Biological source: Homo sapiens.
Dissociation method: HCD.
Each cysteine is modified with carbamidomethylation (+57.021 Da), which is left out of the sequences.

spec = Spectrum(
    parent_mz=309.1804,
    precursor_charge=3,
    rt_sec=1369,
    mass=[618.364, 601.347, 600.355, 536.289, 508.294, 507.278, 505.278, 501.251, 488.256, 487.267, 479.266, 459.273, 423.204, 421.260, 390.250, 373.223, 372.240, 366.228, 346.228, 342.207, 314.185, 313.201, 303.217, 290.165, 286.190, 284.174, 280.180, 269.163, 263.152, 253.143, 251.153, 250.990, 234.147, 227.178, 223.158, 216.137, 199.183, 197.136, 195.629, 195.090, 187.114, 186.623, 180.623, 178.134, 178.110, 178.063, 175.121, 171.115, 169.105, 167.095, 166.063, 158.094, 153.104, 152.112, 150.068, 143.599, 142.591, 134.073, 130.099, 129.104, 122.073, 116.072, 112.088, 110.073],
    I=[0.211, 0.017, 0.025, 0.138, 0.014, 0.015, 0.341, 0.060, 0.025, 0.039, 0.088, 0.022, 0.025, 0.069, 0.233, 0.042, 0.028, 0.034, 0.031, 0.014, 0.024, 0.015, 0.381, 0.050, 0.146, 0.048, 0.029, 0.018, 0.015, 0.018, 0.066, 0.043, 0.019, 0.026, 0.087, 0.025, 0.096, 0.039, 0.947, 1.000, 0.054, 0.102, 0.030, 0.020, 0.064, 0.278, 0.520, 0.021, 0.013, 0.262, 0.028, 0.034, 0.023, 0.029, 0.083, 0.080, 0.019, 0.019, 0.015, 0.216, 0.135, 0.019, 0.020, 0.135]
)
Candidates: {"GHILDSKR": 0.99}
Calculated monoisotopic mass: 924.5141 Da
Precursor error: +5.7 ppm
Ions assigned: 110.073: imm(H) | 112.088: imm(R-NH3) | 143.599: y2-NH3++ | 152.112: y2++ | 158.094: y1-NH3 | 167.095: a2 | 175.121: y1 | 186.623: y3-H2O++ | 187.114: y3-NH3++ | 195.090: b2 | 195.629: y3++ | 199.183: int. IL-CO | 216.137: int. SK | 223.158: int. HI-CO | 227.178: int. IL | 251.153: int. HI | 253.143: y4++ | 280.180: a3 | 286.190: y2-NH3 | 290.165: b3-H2O | 303.217: y2 | 342.207: int. ILD | 366.228: y6++ | 372.240: y3-H2O | 373.223: y3-NH3 | 390.250: y3 | 421.260: b4 | 479.266: int. HILD | 487.267: y4-H2O | 488.256: y4-NH3 | 505.278: y4 | 508.294: a5 | 536.289: b5 | 600.355: y5-H2O | 618.364: y5